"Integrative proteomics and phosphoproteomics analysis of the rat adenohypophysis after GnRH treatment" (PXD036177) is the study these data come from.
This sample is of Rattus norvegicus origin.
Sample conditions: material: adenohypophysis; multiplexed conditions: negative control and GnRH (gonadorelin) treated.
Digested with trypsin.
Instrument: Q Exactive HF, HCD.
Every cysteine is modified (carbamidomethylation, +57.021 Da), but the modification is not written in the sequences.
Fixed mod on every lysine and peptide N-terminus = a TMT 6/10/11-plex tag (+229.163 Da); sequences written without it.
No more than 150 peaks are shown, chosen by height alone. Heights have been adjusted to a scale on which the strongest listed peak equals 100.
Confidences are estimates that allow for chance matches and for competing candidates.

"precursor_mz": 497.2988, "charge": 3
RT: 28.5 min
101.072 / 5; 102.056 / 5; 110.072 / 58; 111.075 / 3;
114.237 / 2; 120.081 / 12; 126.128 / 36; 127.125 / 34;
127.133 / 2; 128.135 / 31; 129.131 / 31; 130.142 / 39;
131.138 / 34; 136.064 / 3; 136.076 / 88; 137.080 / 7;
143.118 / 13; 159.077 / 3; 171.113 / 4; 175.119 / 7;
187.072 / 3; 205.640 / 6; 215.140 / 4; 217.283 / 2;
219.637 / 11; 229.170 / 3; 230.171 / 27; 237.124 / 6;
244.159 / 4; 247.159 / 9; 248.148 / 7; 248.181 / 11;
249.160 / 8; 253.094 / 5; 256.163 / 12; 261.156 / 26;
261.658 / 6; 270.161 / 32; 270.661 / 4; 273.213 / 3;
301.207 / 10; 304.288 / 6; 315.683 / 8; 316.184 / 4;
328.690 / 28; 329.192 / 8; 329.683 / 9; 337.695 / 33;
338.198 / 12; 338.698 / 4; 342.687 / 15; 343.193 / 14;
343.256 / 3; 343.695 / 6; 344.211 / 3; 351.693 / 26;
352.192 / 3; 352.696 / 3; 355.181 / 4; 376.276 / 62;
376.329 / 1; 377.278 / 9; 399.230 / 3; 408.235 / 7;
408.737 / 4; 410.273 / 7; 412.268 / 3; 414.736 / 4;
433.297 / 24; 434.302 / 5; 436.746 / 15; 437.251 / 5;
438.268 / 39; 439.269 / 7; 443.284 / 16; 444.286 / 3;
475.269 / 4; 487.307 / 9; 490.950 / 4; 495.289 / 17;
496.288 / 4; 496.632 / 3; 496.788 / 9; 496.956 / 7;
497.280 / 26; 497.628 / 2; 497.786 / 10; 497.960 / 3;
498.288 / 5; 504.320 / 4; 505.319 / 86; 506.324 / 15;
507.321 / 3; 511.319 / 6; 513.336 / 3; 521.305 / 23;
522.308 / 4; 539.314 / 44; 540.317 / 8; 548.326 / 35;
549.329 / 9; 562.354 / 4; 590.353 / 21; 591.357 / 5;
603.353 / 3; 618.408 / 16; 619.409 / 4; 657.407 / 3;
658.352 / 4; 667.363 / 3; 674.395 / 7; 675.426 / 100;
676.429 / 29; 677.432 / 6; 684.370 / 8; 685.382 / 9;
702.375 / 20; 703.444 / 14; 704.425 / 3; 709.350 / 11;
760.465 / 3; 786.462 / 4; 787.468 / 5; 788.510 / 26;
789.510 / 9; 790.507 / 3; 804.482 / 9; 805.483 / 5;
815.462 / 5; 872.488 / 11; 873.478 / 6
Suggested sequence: AHTYLGIEK [99%]
Modifications: only the fixed ones; Molecular formula: C63[13C]8H114N14[15N]2O18; Theoretical neutral mass: 1488.8706 Da; Explained intensity: 67%; Bonds covered: 8 of 8; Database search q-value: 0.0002
Ion assignments:
102.056 Imm-E
110.072 Imm-H
111.075 Imm-H isotope
126.128 reporter ion
127.125 reporter ion
127.133 reporter ion
128.135 reporter ion
129.131 reporter ion
130.142 reporter ion
131.138 reporter ion
136.076 Imm-Y
137.080 Imm-Y isotope
143.118 int. LG-CO
171.113 int. LG
219.637 b2++
230.171 cleaved tag
244.159 y2-H2O++
261.156 b3-H2O++
261.658 b3-H2O++ isotope
270.161 b3++
270.661 b3++ isotope
273.213 a1
301.207 b1
342.687 b4-H2O++
351.693 b4++
352.192 b4++ isotope
352.696 b4++ 2nd isotope
376.276 y1
377.278 y1 isotope
399.230 b5-H2O++
408.235 b5++
408.737 b5++ isotope
410.273 a2
436.746 b6++
437.251 b6++ isotope
438.268 b2
439.269 b2 isotope
487.307 y2-H2O
505.319 y2
506.324 y2 isotope
511.319 a3
521.305 b3-H2O
522.308 b3-H2O isotope
539.314 b3
540.317 b3 isotope
618.408 y3
619.409 y3 isotope
675.426 y4
676.429 y4 isotope
677.432 y4 2nd isotope
684.370 b4-H2O
702.375 b4
787.468 a5
788.510 y5
789.510 y5 isotope
790.507 y5 2nd isotope
815.462 b5
872.488 b6